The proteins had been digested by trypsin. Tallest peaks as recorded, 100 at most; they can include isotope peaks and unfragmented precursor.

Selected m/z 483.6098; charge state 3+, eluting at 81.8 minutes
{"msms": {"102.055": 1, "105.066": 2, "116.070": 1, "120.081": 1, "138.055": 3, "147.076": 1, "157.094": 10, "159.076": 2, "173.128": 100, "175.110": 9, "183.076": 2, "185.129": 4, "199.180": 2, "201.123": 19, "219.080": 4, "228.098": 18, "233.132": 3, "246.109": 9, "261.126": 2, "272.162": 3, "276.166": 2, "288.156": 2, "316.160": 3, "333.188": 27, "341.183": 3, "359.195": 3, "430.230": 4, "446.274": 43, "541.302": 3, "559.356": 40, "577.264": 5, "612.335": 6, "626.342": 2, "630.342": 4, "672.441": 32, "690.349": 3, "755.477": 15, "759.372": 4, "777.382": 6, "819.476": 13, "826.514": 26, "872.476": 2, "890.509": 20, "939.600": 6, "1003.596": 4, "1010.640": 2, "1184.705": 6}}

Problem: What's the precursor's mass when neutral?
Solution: First m/z − 1.00728, then × 3: 1447.808 Da.

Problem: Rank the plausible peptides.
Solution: SISSALAM(ox)ILLGTR (confidence 95%)

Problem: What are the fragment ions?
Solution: y2 (276.166) | y3 (333.188) | y4 (446.274) | y5 (559.356) | y6 (672.441) | y7 (819.476) | y8 (890.509) | y9 (1003.596) | b2 (201.123) | b3 (288.156) | b7 (630.342) | b8 (777.382) | y3-NH3 (316.160) | y7-CH4SO (755.477) | y8-CH4SO (826.514) | y9-CH4SO (939.600) | y10-CH4SO (1010.640) | y12-CH4SO (1184.705) | b6-H2O (541.302) | b7-H2O (612.335) | b8-H2O (759.372) | a2 (173.128) | internal SA (159.076) | internal AL (185.129) | internal AM(ox) (219.080) | internal SSA-H2O (228.098) | internal M(ox)I-CO (233.132) | internal SSA (246.109) | internal M(ox)I (261.126) | internal SAL (272.162) | internal ISSA (359.195)

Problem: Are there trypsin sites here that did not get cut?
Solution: No site was missed.

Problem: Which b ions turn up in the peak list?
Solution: b2, b3, b7 and b8.